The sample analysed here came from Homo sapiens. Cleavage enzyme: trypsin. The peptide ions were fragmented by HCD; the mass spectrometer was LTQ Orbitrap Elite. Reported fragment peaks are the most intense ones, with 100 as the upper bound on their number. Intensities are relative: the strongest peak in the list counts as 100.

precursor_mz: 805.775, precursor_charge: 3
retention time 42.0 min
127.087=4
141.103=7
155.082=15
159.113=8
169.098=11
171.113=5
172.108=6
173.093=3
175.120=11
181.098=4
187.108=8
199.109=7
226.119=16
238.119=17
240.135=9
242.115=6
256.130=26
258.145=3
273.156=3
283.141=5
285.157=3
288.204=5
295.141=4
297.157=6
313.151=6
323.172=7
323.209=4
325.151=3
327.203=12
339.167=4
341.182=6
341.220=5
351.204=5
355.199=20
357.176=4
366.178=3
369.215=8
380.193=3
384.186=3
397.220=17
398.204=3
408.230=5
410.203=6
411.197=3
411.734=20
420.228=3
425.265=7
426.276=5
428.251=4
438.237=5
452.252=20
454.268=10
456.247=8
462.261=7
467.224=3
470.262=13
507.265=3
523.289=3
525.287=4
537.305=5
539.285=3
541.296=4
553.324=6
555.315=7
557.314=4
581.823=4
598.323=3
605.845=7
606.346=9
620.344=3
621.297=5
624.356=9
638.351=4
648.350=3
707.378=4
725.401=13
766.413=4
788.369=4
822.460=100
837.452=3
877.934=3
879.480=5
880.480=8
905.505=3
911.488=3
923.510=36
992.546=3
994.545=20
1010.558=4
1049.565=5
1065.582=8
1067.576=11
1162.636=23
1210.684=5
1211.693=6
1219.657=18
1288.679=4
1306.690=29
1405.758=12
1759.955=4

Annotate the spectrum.
y1 +R = 175.120; y2 +L = 288.204; y3 +H = 425.265; y4 +Q = 553.324; y5 +A = 624.356; y6 +T = 725.401; y7 +P = 822.460; y7++ = 411.734; y8 +T = 923.510; y8++ = 462.261; y9 +A = 994.545; y10 +A = 1065.582; y11 +P = 1162.636; y11++ = 581.823; y12 +G = 1219.657; y13 +S = 1306.690; y14 +V = 1405.758; y18 = 1759.955; y18++ = 880.480; b2 +VS = 187.108; b4 +PG = 341.182; b6 +TL = 555.315; b10 = 911.488; b11 +V = 1010.558; y8-H2O = 905.505; y13-H2O = 1288.679; b2-H2O = 169.098; b4-H2O = 323.172; b6-H2O = 537.305; b7-H2O = 638.351; b11-H2O = 992.546; a2 = 159.113; PG-CO internal = 127.087; PG internal = 155.082; TP-CO internal = 171.113; AT internal = 173.093; TP-H2O internal = 181.098; TP internal = 199.109; GPA internal = 226.119; PGT-H2O internal = 238.119; PAA internal = 240.135; SPG internal = 242.115; PGT internal = 256.130; TGV internal = 258.145; GPAA internal = 297.157; SGPA internal = 313.151; PTGV internal = 355.199; TPTG internal = 357.176; PGTL internal = 369.215; PTAQ internal = 398.204; PAATP internal = 438.237; PTGVV internal = 454.268; PGTLT internal = 470.262; PAATPT internal = 539.285; PTGVVS internal = 541.296; PTAQHL internal = 648.350

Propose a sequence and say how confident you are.
VSPGTLTPTGVVSGPAATPTAQHLR - 98%

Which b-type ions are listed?
b2, b4, b6, b10 and b11.

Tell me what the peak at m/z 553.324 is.
Ion: y4. m/z: 553.324. Corresponds to the last 4 residues (QHLR), charge 1+.